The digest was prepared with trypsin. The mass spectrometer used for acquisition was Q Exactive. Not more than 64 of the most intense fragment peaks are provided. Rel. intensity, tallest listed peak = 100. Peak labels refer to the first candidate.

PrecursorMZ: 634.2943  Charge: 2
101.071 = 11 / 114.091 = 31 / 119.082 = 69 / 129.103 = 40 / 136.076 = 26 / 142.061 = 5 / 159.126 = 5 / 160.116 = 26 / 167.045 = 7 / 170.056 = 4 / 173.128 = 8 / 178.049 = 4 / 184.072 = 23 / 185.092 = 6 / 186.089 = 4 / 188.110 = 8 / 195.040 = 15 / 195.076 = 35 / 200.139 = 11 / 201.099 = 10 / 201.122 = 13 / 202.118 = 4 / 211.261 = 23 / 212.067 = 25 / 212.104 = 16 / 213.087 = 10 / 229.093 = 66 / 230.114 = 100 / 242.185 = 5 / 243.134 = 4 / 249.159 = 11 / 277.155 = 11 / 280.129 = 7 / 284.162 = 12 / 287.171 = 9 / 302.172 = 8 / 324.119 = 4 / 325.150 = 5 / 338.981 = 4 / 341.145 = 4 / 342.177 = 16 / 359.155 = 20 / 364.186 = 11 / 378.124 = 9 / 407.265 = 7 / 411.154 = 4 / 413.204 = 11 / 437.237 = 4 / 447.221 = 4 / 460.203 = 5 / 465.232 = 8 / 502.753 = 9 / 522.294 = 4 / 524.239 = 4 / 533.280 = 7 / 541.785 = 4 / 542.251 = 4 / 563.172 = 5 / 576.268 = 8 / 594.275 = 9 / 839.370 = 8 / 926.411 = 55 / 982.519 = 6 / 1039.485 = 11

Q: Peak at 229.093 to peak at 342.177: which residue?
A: The gap is 113.084, which matches leucine or isoleucine (L/I), residue mass 113.084.

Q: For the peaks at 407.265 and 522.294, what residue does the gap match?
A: That is a gap of 115.029, so it matches aspartate (D) (residue mass 115.027).

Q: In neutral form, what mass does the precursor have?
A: 1266.574 Da, obtained as 2 × (m/z − 1.00728).

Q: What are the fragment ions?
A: 129.103 is y1-H2O, 201.099 is a2, 212.067 is b2-NH3, 229.093 is b2, 242.185 is y2-H2O, 325.150 is b3-NH3, 342.177 is b3, 407.265 is y3, 522.294 is y4, 839.370 is y7, 926.411 is y8, 1039.485 is y9

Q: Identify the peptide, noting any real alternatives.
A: NNLSSDDDFIK
Match confidence: 0.99

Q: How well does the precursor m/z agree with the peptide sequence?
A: Theoretical m/z 634.2937; mass error +1.0 ppm.